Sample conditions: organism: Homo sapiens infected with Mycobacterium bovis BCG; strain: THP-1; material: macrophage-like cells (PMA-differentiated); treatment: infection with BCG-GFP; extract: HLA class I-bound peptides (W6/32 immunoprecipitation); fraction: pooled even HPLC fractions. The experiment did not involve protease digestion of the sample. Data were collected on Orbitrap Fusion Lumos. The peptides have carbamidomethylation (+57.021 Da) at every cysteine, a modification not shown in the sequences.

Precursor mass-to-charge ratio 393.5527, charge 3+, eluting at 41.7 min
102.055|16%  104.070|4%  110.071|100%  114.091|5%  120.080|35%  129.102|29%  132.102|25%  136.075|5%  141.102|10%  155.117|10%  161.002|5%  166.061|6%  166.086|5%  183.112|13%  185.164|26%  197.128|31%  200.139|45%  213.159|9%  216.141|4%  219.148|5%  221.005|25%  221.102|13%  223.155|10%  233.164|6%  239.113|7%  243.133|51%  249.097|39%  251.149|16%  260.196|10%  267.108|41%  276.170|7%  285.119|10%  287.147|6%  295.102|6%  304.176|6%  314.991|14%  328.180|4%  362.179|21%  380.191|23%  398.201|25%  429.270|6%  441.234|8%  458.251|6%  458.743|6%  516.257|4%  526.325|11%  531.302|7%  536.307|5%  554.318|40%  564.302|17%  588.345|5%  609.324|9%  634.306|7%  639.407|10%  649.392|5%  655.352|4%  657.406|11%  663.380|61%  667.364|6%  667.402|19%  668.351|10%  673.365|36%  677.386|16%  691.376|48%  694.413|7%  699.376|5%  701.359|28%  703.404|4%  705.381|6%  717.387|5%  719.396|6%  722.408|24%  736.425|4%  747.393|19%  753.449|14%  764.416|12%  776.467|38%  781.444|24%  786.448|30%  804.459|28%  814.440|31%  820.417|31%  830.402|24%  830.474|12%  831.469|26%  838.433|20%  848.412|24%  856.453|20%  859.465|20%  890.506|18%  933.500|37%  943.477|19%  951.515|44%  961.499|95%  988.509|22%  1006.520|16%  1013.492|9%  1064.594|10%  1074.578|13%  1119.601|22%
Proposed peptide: NLFRHLHEI - 0.99
Modified residues: none; Monoisotopic mass: 1177.6356 Da; Share of listed intensity explained: 28%; Cleavages seen: 5 of 8; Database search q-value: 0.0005; Stretches of unproven order: F3-R4, H5-L6, H7-E8
Peak labels: immonium E = 102.055; immonium H = 110.071; y1-H2O = 114.091; immonium F = 120.080; y1 = 132.102; a2 = 200.139; y2-H2O = 243.133; y3-H2O = 380.191; y3 = 398.201; internal FRH = 441.234; b4 = 531.302; internal LFRH = 554.318; a6 = 753.449; b6-NH3 = 764.416; b6 = 781.444; y7-H2O = 933.500; y7 = 951.515; y8 = 1064.594